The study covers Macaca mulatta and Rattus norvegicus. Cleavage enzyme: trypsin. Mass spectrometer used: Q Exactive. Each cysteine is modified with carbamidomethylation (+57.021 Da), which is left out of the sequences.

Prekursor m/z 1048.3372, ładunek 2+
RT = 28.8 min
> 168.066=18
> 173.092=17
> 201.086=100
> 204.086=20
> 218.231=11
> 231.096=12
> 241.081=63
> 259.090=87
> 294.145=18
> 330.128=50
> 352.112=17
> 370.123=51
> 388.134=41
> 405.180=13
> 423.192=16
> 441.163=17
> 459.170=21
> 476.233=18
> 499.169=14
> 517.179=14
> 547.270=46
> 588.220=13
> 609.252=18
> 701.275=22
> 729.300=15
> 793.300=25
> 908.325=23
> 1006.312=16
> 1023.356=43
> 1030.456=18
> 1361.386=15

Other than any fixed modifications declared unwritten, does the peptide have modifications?
Yes, the following: phosphorylation on S12 and oxidation on M16.

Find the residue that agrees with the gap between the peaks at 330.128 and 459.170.
The spacing comes out at 129.042. That corresponds to glutamate (E), residue mass 129.043.

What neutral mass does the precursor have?
It comes to 2094.660 Da, via (m/z − 1.00728) × 2.

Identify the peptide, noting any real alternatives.
AEEEEEEEDDDS(ph)GEEM(ox)K
Estimated probability: 99%
Lower-ranked matches: none

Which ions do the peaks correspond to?
b_2 = 201.09, internal EE = 259.09, internal EE-H2O = 241.08, internal EEE-H2O = 370.12, b_3 = 330.13, y_9-H3PO4 = 1023.36, internal EEE = 388.13, y_7-H3PO4 = 793.30, y_8-H3PO4 = 908.33, b_4 = 459.17, y_5 = 609.25, y_2 = 294.15, a_2 = 173.09, b_4-H2O = 441.16, y_8 = 1006.31, y_3 = 423.19, y_11-H2O = 1361.39, internal EEEE = 517.18, b_5 = 588.22, y_3-H2O = 405.18, internal EE-CO = 231.10

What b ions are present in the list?
b2, b3, b4 and b5.

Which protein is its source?
Dematin (DMTN, I0FPW9, Macaca mulatta), residues 215 to 231; it is shared, with other genes numbering 1.

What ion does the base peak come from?
That peak, m/z 201.086, is b_2: the first 2 residues (AE), charge 1+.

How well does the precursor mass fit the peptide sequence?
Expected m/z 1048.3383; deviation -1.0 ppm.